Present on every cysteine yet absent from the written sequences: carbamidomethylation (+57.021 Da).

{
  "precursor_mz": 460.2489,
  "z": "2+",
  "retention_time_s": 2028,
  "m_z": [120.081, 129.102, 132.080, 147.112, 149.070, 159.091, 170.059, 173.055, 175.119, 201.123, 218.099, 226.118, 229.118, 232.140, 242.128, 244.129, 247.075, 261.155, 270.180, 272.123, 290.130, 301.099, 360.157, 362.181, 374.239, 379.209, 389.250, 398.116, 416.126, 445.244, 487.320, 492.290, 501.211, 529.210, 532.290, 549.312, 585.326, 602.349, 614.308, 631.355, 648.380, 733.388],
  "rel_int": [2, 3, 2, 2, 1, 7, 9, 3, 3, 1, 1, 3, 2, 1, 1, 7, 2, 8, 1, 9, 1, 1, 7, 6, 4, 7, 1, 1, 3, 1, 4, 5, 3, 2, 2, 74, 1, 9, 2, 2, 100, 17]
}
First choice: DGVVGLFGR
Confidence: 0.90
Other contenders: none
Mods: none
Formula: C41H66N12O12
Error: -9.9 ppm
Share of listed intensity explained: 69%
Bonds covered: 7 of 8
Source protein: Mitochondrial carrier protein (PPAR00522_LOCUS7748, A0A7S0UTU9)
Precursor neutral mass: 918.483 Da
Fragment matches: 648.380 = y6+, 549.312 = y5+, 272.123 = b3+, 244.129 = a3+, 379.209 = y3+, 362.181 = y3-NH3+, 492.290 = y4+, 173.055 = b2+, 175.119 = y1+, 631.355 = y6-NH3+, 120.081 = immonium F, 532.290 = y5-NH3+, 270.180 = internal VGL, 232.140 = y2+

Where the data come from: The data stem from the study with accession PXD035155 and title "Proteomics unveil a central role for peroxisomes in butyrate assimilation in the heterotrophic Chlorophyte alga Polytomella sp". Sample species: Polytomella sp. SAG 198.80. Digestion: trypsin. The mass spectrometer used for acquisition was Q Exactive HF.